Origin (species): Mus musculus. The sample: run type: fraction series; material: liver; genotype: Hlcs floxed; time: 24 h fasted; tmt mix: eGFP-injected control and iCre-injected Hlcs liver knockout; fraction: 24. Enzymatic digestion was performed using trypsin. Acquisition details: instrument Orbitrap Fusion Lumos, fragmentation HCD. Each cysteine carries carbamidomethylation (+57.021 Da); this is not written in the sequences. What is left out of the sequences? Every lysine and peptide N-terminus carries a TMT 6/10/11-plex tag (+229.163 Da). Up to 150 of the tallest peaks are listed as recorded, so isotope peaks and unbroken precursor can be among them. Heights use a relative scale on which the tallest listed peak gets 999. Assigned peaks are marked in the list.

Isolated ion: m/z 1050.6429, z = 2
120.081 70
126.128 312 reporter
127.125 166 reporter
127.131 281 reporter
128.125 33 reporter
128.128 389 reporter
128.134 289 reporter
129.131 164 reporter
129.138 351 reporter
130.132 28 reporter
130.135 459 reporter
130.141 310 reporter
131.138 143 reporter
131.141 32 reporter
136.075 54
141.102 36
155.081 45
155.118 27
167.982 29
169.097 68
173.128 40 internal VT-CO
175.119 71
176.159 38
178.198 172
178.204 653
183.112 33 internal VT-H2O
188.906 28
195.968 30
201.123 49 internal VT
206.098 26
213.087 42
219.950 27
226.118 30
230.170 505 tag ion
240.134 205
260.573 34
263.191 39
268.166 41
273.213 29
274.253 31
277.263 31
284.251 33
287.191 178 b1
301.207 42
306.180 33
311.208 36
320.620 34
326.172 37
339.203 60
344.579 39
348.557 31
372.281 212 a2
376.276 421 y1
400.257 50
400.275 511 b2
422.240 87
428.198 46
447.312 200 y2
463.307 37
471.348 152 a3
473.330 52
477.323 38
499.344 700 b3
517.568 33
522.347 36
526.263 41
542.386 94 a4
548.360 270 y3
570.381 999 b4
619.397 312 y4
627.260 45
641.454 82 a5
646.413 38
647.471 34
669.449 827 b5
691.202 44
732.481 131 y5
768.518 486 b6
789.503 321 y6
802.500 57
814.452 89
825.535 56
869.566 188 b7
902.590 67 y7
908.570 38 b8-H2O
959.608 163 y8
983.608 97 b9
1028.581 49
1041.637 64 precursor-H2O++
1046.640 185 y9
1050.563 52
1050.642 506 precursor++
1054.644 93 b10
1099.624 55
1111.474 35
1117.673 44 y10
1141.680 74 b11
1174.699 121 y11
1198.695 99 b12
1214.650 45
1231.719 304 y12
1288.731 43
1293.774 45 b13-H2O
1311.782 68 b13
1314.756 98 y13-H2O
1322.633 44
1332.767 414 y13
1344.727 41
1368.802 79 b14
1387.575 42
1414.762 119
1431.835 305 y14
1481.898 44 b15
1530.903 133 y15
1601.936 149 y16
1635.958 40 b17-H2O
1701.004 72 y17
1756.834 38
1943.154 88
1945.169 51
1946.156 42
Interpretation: GLVAVVTGGASGLGLATAK, probability 99%
Chemical formula: C88[13C]8H168N22[15N]2O27
Calculated monoisotopic mass: 2099.2720 Da
Error: -0.4 ppm
Backbone bonds with an ion: 18 of 18
Protein: 3-hydroxyacyl-CoA dehydrogenase type-2 (Hsd17b10, A2AFQ2)
Protein's organism: Mus musculus
Residues whose order the peaks leave open: none